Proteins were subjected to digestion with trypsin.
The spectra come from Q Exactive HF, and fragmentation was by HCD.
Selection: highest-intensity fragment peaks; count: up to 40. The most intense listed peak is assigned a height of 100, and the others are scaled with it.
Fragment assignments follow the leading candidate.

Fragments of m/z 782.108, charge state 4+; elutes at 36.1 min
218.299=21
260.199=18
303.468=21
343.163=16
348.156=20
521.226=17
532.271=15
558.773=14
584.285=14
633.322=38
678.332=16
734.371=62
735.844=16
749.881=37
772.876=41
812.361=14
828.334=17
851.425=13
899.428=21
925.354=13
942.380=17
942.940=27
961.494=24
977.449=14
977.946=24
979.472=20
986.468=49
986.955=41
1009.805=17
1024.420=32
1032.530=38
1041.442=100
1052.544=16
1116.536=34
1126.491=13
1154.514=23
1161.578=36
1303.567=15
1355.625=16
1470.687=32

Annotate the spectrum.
{"343.163": "b3", "521.226": "b9^2", "532.271": "y4", "633.322": "y5", "678.332": "y12^2", "734.371": "y6", "735.844": "y13^2", "812.361": "b7", "899.428": "y16^2", "942.940": "y17^2", "961.494": "y8", "977.449": "y18-H2O^2", "977.946": "y18-NH3^2", "986.468": "y18^2", "1024.420": "b9-NH3", "1032.530": "y9", "1041.442": "b9", "1154.514": "b10", "1161.578": "y10", "1470.687": "y13"}

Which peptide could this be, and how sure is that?
VNEFNHANDISSNNVDGHEANITTEQQK (prob. 99%)
Looks chimeric with: EAFVHQSVM(+15.99)EELK/2 at m/z 781.88, with y2 260.199, b3 348.156, b5 584.285, y7 851.425, y8 979.472, y9 1116.536, b11 1303.567